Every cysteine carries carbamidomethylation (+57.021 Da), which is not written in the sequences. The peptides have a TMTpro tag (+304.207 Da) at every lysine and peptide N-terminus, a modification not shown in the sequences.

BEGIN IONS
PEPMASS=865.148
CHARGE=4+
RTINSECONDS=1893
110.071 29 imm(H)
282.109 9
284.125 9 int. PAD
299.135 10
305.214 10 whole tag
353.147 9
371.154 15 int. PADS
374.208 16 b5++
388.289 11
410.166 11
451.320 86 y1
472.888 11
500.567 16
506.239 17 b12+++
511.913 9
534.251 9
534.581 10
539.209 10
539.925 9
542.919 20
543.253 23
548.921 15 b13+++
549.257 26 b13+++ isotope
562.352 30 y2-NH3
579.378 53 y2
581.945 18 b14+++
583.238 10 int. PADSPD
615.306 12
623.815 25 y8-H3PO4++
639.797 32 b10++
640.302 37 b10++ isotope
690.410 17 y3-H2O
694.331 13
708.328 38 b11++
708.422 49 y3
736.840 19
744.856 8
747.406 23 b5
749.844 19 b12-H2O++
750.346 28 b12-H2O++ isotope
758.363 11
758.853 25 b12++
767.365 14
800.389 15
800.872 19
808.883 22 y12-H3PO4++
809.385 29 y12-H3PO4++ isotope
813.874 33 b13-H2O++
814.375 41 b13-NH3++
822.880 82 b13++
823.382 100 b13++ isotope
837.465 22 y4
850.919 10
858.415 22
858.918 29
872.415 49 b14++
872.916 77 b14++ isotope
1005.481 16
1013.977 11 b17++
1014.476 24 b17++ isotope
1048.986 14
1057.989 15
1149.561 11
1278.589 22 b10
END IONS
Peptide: RGGGDEESGEHTQVPADSPDS(+79.97)QEEQK, 55%; or RGGGDEESGEHTQVPADS(+79.97)PDSQEEQK, 45%
Protein match: A-kinase anchor protein 12 (AKAP12, Q02952) | Organism: Homo sapiens

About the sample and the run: Sample source (organism): Homo sapiens. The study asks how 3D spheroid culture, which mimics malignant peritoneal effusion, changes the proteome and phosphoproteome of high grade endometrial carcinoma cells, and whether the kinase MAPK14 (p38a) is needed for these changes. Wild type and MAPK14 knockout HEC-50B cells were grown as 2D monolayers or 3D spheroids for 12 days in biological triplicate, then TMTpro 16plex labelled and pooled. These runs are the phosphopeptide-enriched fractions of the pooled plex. Proteins were subjected to digestion with trypsin. Which instrument and fragmentation? Orbitrap Exploris 480 and HCD.